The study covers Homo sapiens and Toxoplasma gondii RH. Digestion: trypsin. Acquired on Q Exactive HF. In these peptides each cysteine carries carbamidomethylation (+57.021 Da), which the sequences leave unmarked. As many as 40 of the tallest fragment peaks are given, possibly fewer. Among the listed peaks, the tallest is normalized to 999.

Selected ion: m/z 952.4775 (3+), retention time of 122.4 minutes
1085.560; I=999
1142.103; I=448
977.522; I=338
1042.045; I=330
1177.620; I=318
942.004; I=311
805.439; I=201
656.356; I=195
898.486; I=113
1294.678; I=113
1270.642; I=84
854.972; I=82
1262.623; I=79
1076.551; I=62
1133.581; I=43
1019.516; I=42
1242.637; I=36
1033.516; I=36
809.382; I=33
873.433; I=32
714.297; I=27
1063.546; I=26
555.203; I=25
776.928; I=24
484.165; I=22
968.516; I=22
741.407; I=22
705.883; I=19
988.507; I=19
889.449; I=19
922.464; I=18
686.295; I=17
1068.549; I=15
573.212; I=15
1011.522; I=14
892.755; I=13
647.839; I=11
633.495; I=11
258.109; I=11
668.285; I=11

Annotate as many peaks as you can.
- 258.109: int AGE
- 484.165: b5-18
- 555.203: b6-18
- 573.212: b6
- 647.839: y12-17^2
- 656.356: y12^2
- 668.285: b7-18
- 686.295: b7
- 705.883: y13^2
- 741.407: y14^2
- 776.928: y15^2
- 805.439: y16^2
- 854.972: y17^2
- 898.486: y18^2
- 942.004: y19^2
- 968.516: y20-18^2
- 977.522: y20^2
- 1042.045: y21^2
- 1076.551: y22-18^2
- 1085.560: y22^2
- 1133.581: y23-17^2
- 1142.103: y23^2
- 1177.620: y24^2
- 1270.642: y26^2
- 1294.678: y12-17

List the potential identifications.
EDAGEALSEASSVGAAVPGTPSRPTLTER
Chance of being right: 99%

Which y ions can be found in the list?
y12, y13, y14, y15, y16, y17, y18, y19, y20, y21, y22, y23, y24 and y26.

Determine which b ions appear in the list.
b6 and b7.